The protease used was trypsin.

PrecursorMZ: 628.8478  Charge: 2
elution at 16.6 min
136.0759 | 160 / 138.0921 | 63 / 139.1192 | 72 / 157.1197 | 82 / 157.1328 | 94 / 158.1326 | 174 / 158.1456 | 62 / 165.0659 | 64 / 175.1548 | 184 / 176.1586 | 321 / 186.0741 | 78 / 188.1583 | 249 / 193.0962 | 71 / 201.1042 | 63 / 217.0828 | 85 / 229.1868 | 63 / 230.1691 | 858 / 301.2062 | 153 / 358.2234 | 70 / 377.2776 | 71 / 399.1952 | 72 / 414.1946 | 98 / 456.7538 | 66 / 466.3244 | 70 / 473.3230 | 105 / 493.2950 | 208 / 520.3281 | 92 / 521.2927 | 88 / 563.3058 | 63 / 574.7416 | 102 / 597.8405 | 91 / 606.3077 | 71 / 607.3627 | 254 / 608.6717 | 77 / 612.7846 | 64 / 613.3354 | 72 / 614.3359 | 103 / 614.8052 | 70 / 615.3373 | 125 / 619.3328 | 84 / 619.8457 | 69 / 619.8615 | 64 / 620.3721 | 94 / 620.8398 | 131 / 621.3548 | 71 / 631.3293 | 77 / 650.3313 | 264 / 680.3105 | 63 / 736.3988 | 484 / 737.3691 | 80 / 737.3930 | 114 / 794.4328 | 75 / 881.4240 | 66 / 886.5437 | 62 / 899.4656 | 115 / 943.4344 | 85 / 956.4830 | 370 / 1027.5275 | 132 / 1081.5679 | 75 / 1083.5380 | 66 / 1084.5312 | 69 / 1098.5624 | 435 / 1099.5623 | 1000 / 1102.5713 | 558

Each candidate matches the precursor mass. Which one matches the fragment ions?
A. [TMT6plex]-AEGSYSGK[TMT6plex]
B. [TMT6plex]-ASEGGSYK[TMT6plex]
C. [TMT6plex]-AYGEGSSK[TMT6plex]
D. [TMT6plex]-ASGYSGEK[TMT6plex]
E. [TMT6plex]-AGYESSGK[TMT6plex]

Candidate E: [TMT6plex]-AGYESSGK[TMT6plex].

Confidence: 0.99
Assignments: imm(Y) 136.0759; tag ion 230.1691; b1 301.2062; b2 358.2234; a3 493.2950; y3 520.3281; b3 521.2927; y4 607.3627; precursor-H2O²⁺ 619.8457; b4 650.3313; y5 736.3988; b5 737.3691; b7 881.4240; y6 899.4656; y7 956.4830